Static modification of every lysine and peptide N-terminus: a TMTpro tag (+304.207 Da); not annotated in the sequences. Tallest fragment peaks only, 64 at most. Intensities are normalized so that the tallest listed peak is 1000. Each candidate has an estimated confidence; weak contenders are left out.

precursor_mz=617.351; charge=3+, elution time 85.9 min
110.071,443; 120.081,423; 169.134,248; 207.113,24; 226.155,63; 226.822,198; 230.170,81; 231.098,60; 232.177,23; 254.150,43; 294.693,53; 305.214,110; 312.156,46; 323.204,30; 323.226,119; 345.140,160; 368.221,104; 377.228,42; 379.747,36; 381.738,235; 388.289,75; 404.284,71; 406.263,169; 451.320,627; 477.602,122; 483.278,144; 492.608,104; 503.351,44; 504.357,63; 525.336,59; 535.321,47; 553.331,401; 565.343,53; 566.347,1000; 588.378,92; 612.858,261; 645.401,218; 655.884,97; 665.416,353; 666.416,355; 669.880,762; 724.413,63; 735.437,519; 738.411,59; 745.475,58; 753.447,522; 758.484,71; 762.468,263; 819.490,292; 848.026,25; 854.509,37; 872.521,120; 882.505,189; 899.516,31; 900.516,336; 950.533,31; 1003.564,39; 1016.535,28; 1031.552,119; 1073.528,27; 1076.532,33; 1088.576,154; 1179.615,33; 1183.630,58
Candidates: {"TFISFMGPVDK": "firm, 99%"}
Modified residues: only the fixed ones
Chemical formula: C74[13C]14H138N14[15N]4O22S
Explained intensity: 60%
Backbone bonds with an ion: 10 of 10
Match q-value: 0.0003
Protein: Leucine--tRNA ligase (leuS, Q6MQU3)
Protein positions: 594-604
Species: Bdellovibrio bacteriovorus
Fragment assignments: imm(F) at 120.081, int. GPV at 254.150, intact tag at 305.214, int. PVD at 312.156, y(4)++ at 381.738, b(1)+ at 406.263, y(1)+ at 451.320, a(2)+ at 525.336, b(2)-H2O+ at 535.321, b(2)+ at 553.331, y(2)+ at 566.347, y(3)+ at 665.416, b(3)+ at 666.416, b(4)-H2O+ at 735.437, b(4)+ at 753.447, y(4)+ at 762.468, y(5)+ at 819.490, a(5)+ at 872.521, b(5)-H2O+ at 882.505, b(5)+ at 900.516, y(6)+ at 950.533, a(6)+ at 1003.564, b(6)+ at 1031.552, b(7)+ at 1088.576

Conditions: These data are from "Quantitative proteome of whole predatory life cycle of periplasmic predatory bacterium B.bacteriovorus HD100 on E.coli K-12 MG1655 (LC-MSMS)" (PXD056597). This sample is of Bdellovibrio bacteriovorus HD100 origin. The peptides result from digestion with trypsin. The mass spectrometer used for acquisition was Orbitrap Fusion Lumos.